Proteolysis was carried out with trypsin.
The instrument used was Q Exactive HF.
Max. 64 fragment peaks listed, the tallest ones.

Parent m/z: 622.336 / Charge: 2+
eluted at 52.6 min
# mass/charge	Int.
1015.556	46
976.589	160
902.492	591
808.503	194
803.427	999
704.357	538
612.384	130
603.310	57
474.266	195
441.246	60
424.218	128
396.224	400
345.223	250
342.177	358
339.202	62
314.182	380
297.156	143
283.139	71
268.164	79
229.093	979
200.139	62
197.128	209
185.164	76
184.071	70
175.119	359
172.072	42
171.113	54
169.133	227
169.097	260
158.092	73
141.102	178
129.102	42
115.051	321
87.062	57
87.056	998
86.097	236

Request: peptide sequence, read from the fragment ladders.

Neutral precursor mass: 1242.657 Da, from m/z 622.336 at charge 2+.

y ladder, read from the C-terminal end, beginning with water plus a proton (19.018):
y1 175.119: +156.101 = R
y3 345.223: +170.104 = possibly A + V, or G + L/I (order not shown)
y4 474.266: +129.043 = E
y5 603.310: +129.044 = E
y6 704.357: +101.047 = T
y7 803.427: +99.070 = V
y8 902.492: +99.065 = V
The last y ion falls 341.17 short of MH+, which corresponds to an open gap

The b ladder begins at 1.007 (a proton) and is read from the N-terminus:
b(n) 115.051: +114.044 = tentatively N, or G + G
b(n) 229.093: +114.042 = N
b(n) 342.177: +113.084 = L/I
b(n) 441.246: +99.069 = V

Together the steps give <gap 114.044>NLVVTEE<gap 170.104>R, with each open stretch written as its mass. Each L may be isoleucine.

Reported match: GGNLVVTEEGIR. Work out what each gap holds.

- GG: calculated 114.043, observed 114.044
- GI: calculated 170.106, observed 170.104
Whole peptide: calculated 1242.657 Da, measured 1242.657.

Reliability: secure
What each peak is: 86.097 -> imm. L/I, 87.056 -> a2, 115.051 -> b2, 158.092 -> y1-NH3, 171.113 -> int(GI), 172.072 -> int(GN), 175.119 -> y1, 229.093 -> b3, 314.182 -> a4, 342.177 -> b4, 345.223 -> y3, 424.218 -> b5-NH3, 441.246 -> b5, 474.266 -> y4, 603.310 -> y5, 704.357 -> y6, 803.427 -> y7, 902.492 -> y8
Probable second peptide in the scan: VPAPAPVAVAPVR [z=2] - 197.128 -> b2, 268.164 -> b3, 612.384 -> y6, 808.503 -> y8, 976.589 -> y10